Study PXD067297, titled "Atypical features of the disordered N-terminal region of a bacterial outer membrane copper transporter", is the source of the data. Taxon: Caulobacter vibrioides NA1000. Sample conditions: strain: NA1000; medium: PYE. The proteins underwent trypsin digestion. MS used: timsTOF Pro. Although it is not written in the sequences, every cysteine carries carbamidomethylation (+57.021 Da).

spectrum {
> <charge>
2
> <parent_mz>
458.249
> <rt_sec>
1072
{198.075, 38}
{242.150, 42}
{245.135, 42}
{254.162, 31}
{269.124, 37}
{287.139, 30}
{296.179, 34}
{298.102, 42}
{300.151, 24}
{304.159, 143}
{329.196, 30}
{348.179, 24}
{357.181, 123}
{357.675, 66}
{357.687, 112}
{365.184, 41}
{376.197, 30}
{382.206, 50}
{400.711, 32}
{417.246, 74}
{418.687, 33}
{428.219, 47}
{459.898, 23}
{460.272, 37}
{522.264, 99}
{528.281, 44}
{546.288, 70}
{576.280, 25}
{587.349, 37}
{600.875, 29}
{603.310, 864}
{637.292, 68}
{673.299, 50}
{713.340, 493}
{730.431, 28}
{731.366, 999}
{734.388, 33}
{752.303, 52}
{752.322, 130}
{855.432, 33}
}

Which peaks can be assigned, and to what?
304.16 is y2; 417.25 is y3; 546.29 is y4; 603.31 is y5; 731.37 is y6; 287.14 is y2-NH3; 528.28 is y4-H2O; 357.18 is y6-H2O(2+); 357.68 is y6-NH3(2+); 242.15 is int LQ

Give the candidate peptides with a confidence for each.
ALQGELER
P(correct): 0.99

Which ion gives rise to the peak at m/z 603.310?
Identity of m/z 603.310: y5 - the last 5 residues (GELER), charge 1+.

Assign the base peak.
It is y6 at m/z 731.366: the last 6 residues (QGELER), charge 1+.

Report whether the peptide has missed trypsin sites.
None were missed.

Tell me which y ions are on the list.
y2, y3, y4, y5 and y6.